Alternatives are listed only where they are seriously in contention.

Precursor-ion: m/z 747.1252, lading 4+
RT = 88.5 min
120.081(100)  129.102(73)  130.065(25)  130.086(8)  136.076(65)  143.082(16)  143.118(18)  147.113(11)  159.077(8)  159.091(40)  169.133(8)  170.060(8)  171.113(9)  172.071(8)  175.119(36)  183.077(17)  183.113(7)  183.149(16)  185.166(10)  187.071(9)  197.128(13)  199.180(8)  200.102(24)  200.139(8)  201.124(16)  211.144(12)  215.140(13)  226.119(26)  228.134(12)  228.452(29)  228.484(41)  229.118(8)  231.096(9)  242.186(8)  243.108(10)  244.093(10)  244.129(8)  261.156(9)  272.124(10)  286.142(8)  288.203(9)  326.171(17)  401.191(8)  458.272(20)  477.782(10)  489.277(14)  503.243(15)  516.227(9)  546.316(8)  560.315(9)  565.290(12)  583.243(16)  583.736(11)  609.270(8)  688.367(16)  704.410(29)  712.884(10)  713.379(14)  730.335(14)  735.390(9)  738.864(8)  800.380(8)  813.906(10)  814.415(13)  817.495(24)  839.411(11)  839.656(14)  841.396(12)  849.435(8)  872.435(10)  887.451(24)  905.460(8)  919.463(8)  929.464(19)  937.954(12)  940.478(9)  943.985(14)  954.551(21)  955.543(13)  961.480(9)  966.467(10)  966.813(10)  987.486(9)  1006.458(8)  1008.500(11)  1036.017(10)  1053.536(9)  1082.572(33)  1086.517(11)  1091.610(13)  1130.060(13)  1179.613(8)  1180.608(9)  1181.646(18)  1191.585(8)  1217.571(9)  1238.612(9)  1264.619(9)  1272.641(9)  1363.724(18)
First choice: AQGNAWVDKEIFSDWFHHIFVPSVR
Confidence: 99%
Modified residues: none
Precursor mass error: -0.2 ppm
Matched intensity: 34%
Source protein: Jerky protein homolog (JRK, O75564)
Location: 256-280
Residues whose order the peaks leave open: A1-Q2, G3-N4, D8-K9, S13-D14, W15-F16, F20-V21, P22-V24
Ions assigned: 175.119 y1, 458.272 y4, 704.410 y6, 817.495 y7, 954.551 y8, 477.782 y8++, 1091.610 y9, 546.316 y9++, 712.884 y11++, 813.906 y13++, 887.451 y14++, 943.985 y15++, 1008.500 y16++, 1130.060 y18++, 1179.613 y19++, 1272.641 y20++, 872.435 y21+++, 929.464 y23+++, 200.102 b2, 1264.619 b21++, 183.077 b2-NH3, 243.108 int. GNA, 120.081 imm F, 159.091 imm W, 713.379 y11++ iso1, 814.415 y13++ iso1

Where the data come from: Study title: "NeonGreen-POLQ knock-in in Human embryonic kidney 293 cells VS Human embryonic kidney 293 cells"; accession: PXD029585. The specimen is from Homo sapiens. The protease here was trypsin. Recorded with HCD fragmentation (instrument: Orbitrap Exploris 480).